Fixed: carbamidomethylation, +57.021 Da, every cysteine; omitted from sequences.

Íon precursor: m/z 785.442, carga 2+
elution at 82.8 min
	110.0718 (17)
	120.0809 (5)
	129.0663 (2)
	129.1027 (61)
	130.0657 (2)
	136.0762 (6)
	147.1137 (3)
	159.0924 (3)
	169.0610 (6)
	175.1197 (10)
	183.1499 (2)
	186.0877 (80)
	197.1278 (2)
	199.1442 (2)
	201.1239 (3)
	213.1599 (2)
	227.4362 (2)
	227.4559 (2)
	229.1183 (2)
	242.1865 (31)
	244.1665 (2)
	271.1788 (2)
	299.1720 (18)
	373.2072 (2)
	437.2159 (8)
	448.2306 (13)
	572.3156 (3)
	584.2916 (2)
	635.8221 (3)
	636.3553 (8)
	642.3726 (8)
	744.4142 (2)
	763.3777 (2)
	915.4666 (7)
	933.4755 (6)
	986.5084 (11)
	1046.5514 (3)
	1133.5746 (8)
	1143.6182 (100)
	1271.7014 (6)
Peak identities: 159.0924 -> immonium W; 169.0610 -> b2-NH3; 175.1197 -> y1; 186.0877 -> b2; 201.1239 -> internal LS; 229.1183 -> internal ID; 242.1865 -> internal LK; 271.1788 -> a3; 299.1720 -> b3; 448.2306 -> y3; 572.3156 -> y10++; 636.3553 -> y11++; 763.3777 -> y6; 915.4666 -> y8-H2O; 933.4755 -> y8; 1046.5514 -> y9; 1143.6182 -> y10; 1271.7014 -> y11
Peptide: GQLKPLGLSIDWSR
Match confidence: high, 99%
PTMs: none | Chemical formula: C71H116N20O20 | Theoretical neutral mass: 1568.8675 Da | Intensity explained: 66% | Bonds covered: 8 of 13 | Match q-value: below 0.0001 | Protein: Leucine--tRNA ligase (leuS, A1B5Q5) | Position in protein: 107-120 | Observed mass: 1568.869 Da | Order not fixed by the main ion series: G1-Q2, G7-L8, S9-D11, W12-S13

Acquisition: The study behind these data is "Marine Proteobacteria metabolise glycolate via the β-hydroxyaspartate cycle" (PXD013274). The biological material was derived from Paracoccus denitrificans PD1222. Conditions of this sample: strain: PD1222; material: cells; time: mid-exponential phase; extract: SDS lysate, tryptic peptides (SP3). Protease for the digest: trypsin. Instrument used: Q Exactive.